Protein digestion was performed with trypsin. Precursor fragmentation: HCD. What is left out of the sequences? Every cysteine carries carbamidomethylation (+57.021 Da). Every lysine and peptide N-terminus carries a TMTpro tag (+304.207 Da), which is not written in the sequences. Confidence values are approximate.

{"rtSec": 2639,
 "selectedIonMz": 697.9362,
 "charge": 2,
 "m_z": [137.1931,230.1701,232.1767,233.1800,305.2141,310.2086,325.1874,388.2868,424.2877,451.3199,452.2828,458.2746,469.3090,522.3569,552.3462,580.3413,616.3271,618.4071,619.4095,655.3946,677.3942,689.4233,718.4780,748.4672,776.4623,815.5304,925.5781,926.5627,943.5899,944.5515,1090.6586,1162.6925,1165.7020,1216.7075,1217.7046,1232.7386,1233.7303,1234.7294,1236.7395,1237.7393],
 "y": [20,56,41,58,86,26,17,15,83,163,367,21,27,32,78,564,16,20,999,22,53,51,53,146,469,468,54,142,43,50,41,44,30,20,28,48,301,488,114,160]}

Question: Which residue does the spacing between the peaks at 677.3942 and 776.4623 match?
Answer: Gap 99.0681: valine (V), residue mass 99.0684.

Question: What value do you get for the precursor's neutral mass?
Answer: 1393.858 Da; that is (m/z − 1.00728) times 2.

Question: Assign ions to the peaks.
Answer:
| m/z | ion |
|---|---|
| 451.3199 | y1 +K |
| 522.3569 | y2 +A |
| 619.4095 | y3 +P |
| 718.4780 | y4 +V |
| 815.5304 | y5 +P |
| 943.5899 | y6 +Q |
| 452.2828 | b1 +F |
| 580.3413 | b2 +Q |
| 677.3942 | b3 +P |
| 776.4623 | b4 +V |
| 944.5515 | b6 +PA |
| 926.5627 | y6-NH3 |
| 424.2877 | a1 |
| 552.3462 | a2 |
| 748.4672 | a4 |
| 689.4233 | parent-NH3++ |
| 325.1874 | int(QPV) |
| 305.2141 | whole tag |

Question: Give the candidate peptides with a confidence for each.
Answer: FQPVPAK
Confidence in the match: 99%

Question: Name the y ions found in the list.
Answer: y1, y2, y3, y4, y5 and y6.